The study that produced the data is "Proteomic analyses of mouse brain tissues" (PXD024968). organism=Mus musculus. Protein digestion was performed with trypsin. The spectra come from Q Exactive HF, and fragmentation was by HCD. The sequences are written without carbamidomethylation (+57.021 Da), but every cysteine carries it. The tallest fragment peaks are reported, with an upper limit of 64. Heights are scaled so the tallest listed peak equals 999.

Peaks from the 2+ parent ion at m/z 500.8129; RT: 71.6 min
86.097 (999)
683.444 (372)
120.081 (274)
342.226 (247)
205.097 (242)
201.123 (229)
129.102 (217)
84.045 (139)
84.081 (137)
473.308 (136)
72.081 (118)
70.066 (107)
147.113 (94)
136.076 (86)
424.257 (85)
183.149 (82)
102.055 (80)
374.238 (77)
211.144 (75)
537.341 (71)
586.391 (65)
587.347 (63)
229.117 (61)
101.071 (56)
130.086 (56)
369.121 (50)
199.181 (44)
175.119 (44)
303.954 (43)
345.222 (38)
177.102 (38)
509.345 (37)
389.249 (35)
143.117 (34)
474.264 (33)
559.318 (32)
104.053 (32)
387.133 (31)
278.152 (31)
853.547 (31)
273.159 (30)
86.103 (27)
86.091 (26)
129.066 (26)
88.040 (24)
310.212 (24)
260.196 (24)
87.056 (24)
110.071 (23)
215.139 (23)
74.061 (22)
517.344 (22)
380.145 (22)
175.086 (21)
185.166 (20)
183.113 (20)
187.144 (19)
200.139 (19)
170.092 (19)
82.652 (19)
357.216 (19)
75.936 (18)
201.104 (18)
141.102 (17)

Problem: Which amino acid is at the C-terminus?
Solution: Lysine (K).

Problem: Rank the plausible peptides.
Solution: FGLPIVNLK
Conf.: 99%

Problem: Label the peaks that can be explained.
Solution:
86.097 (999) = immonium L/I
683.444 (372) = y6
120.081 (274) = immonium F
342.226 (247) = y6^2+
205.097 (242) = b2
201.123 (229) = ?
129.102 (217) = y1-18
84.045 (139) = ?
84.081 (137) = immonium K-17
473.308 (136) = y4
72.081 (118) = immonium V
70.066 (107) = immonium P
147.113 (94) = y1
136.076 (86) = ?
424.257 (85) = internal-PIVN
183.149 (82) = internal-LP-28
102.055 (80) = ?
374.238 (77) = y3
211.144 (75) = internal-LP
537.341 (71) = internal-PIVNL
586.391 (65) = y5
587.347 (63) = ?
229.117 (61) = ?
101.071 (56) = ?
130.086 (56) = y1-17
369.121 (50) = ?
199.181 (44) = ?
175.119 (44) = ?
303.954 (43) = ?
345.222 (38) = ?
177.102 (38) = a2
509.345 (37) = ?
389.249 (35) = ?
143.117 (34) = ?
474.264 (33) = ?
559.318 (32) = ?
104.053 (32) = ?
387.133 (31) = ?
278.152 (31) = ?
853.547 (31) = y8
273.159 (30) = ?
86.103 (27) = ?
86.091 (26) = ?
129.066 (26) = ?
88.040 (24) = ?
310.212 (24) = internal-PIV
260.196 (24) = y2
87.056 (24) = immonium N
110.071 (23) = ?
215.139 (23) = ?
74.061 (22) = ?
517.344 (22) = ?
380.145 (22) = ?
175.086 (21) = ?
185.166 (20) = ?
183.113 (20) = ?
187.144 (19) = ?
200.139 (19) = ?
170.092 (19) = ?
82.652 (19) = ?
357.216 (19) = y3-17
75.936 (18) = ?
201.104 (18) = ?
141.102 (17) = ?

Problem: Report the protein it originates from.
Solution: Collagen alpha-1(XV) chain (Col15a1, O35206), residues 1250 to 1258.

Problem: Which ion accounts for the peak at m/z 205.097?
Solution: The ion observed at m/z 205.097 is b2. It represents the first 2 residues (FG), charge 1+.

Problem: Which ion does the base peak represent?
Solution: The ion observed at m/z 86.097 is immonium L/I. It represents the immonium ion of leucine or isoleucine.